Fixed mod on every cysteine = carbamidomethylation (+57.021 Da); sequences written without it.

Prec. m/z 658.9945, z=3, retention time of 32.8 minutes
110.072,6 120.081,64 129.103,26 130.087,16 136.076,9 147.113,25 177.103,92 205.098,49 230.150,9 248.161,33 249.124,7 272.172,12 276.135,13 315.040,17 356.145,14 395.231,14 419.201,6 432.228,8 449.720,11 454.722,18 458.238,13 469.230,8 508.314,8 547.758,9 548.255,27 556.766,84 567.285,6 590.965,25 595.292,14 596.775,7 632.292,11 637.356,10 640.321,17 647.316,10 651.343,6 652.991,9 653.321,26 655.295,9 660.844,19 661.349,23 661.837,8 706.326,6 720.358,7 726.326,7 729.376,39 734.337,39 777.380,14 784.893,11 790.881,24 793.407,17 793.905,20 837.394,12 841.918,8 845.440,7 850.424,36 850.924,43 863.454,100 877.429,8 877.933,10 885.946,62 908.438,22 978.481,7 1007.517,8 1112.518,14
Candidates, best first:
- GFANQHSRVDPEELFTK, probability 0.99
Modified residues: none
Molecular formula: C87H131N25O28
Bond coverage: 13 of 16
Order taken from the database: G1-F2, S7-R8, P11-E12
Peak annotations: 110.072 immonium H, 120.081 immonium F, 129.103 y1-H2O, 130.087 y1-NH3, 147.113 y1, 177.103 a2, 205.098 b2, 230.150 y2-H2O, 248.161 y2, 249.124 internal FT, 276.135 b3, 356.145 internal PEE, 395.231 y3, 432.228 y7^2, 449.720 b8^2, 458.238 internal SRVD, 469.230 internal PEEL, 508.314 y4, 547.758 b10-H2O^2, 548.255 b10-NH3^2, 556.766 b10^2, 567.285 y14^3, 590.965 y15^3, 596.775 b11-NH3^2, 637.356 y5, 652.991 parent-H2O^3, 653.321 parent-NH3^3, 655.295 b6, 660.844 y11^2, 661.349 y11^2 isotope, 729.376 y12^2, 734.337 b13^2, 784.893 y13-NH3^2, 790.881 b14^2, 793.407 y13^2, 793.905 y13^2 isotope, 841.918 y14-NH3^2, 845.440 y7-H2O, 850.424 y14^2, 850.924 y14^2 isotope, 863.454 y7, 877.429 y15-NH3^2, 877.933 y15-NH3^2 isotope, 885.946 y15^2, 978.481 y8, 1112.518 b10

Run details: This sample is of Homo sapiens origin. The peptides result from digestion with trypsin. The method of fragmentation was HCD.